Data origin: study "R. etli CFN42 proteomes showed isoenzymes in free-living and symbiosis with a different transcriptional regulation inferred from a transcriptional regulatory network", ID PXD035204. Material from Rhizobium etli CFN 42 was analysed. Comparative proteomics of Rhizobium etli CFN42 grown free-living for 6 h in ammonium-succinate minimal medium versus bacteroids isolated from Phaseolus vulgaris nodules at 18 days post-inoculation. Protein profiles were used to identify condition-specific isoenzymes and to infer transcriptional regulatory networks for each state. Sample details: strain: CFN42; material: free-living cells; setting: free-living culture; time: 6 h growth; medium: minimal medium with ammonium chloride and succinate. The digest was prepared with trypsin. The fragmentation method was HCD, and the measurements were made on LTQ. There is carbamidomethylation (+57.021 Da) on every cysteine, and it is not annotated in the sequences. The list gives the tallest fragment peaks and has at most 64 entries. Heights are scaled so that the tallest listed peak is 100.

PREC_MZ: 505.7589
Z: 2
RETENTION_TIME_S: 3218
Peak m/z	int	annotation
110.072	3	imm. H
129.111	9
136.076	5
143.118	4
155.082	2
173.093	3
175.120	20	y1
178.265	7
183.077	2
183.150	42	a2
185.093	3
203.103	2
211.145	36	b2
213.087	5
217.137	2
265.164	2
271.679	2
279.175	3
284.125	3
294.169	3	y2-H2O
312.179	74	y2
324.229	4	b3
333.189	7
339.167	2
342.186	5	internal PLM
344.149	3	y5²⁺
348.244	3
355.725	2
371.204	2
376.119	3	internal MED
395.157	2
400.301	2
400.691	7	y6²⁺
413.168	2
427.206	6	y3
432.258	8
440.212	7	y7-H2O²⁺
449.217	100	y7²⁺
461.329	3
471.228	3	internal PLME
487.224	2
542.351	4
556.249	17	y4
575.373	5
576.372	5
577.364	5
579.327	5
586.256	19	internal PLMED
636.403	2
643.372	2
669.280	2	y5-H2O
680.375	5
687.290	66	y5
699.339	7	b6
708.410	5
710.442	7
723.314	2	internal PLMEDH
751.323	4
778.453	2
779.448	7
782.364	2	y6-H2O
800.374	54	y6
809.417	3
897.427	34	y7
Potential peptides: {"IPLMEDHR": "99%"}
Modified residues: none; Formula: C43H71N13O13S; Theoretical neutral mass: 1009.5015 Da; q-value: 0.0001; Protein match: Exodeoxyribonuclease III protein (xthA3, Q2K371); Location: 74-81; Order not shown by the fragments: none